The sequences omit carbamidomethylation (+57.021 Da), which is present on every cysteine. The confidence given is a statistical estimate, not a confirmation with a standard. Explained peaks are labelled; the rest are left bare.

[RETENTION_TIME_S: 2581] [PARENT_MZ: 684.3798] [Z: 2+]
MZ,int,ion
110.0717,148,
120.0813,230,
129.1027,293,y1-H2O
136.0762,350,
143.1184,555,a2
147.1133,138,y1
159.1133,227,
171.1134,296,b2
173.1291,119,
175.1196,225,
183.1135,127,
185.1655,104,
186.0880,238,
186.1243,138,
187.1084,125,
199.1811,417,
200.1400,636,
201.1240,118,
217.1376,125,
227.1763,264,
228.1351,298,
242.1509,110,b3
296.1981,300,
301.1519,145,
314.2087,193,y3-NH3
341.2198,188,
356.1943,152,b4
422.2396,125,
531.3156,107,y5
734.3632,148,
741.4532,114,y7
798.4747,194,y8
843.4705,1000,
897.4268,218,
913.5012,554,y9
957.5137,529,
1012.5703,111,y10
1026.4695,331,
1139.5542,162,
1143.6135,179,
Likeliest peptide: AVANVN(deam)GPIAEALK
Match confidence: confident
Modified residues: deamidation on N6
Formula: C60H102N16O20
Precursor mass error: -0.4 ppm
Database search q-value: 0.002
Order not fixed by the main ion series: A1-V2, P8-I9, A10-L13

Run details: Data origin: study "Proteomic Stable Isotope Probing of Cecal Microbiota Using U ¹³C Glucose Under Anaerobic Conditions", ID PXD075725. Proteins extracted from anaerobic cultures, FASP trypsin digestion (30 kDa filters), desalted; 1 µg peptides on XSelect CSH C18 nanoLC, 90 min gradient, Orbitrap Fusion DDA, HCD MS2 at 30,000 resolution, 5 m/z isolation window. Sample details: organism: mouse cecal microbiota; treatment: 100% U-13C glucose labelling; medium: deoxygenated M9 medium with 0.3 g/L sodium thioglycolate; setting: anaerobic incubation. The peptides come from proteins digested with trypsin. Setup: Orbitrap Fusion Lumos, HCD.